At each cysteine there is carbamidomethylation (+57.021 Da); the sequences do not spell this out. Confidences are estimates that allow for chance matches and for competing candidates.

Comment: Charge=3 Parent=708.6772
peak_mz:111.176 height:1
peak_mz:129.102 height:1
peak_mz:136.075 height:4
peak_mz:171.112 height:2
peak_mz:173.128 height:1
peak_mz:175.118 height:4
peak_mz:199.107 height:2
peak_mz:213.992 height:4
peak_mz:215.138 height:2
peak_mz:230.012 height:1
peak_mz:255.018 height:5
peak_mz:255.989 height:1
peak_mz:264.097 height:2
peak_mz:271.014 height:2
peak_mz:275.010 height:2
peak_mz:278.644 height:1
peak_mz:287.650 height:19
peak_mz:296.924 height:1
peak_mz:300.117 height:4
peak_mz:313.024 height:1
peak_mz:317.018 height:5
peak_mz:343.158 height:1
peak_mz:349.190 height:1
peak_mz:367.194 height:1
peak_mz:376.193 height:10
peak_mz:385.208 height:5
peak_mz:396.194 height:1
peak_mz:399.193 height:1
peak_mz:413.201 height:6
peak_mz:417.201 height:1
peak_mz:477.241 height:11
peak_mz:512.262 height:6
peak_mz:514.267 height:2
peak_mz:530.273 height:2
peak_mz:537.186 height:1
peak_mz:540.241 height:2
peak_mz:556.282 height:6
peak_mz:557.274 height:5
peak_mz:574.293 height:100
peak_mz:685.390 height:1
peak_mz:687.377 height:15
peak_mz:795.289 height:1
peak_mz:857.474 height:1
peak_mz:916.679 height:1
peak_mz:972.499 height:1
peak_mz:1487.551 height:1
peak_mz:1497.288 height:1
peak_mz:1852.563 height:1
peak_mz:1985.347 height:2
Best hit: ETSIVSGGYGGSGDGLIPTGSGR
Conf.: 0.90
Runners-up: none
Molecular formula: C88H142N26O35
Matched intensity: 74%
Bonds covered: 7 of 22
Species: Homo sapiens
Order taken from the database: E1-G13, G15-L16, G20-G22
Identified fragments:
y(1) +R: 175.118
y(4) +GSG: 376.193
y(5) +T: 477.241
y(6) +P: 574.293
y(6)(2+): 287.650
y(7) +I: 687.377
y(9) +GL: 857.474
y(10) +D: 972.499
y(6)-H2O: 556.282
y(6)-H2O(2+): 278.644
b(3)-H2O: 300.117
b(4)-H2O: 413.201
internal GL: 171.112
internal PT: 199.107
internal GDGL: 343.158
imm. Y: 136.075

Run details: organism=Homo sapiens. Fragmentation method: HCD.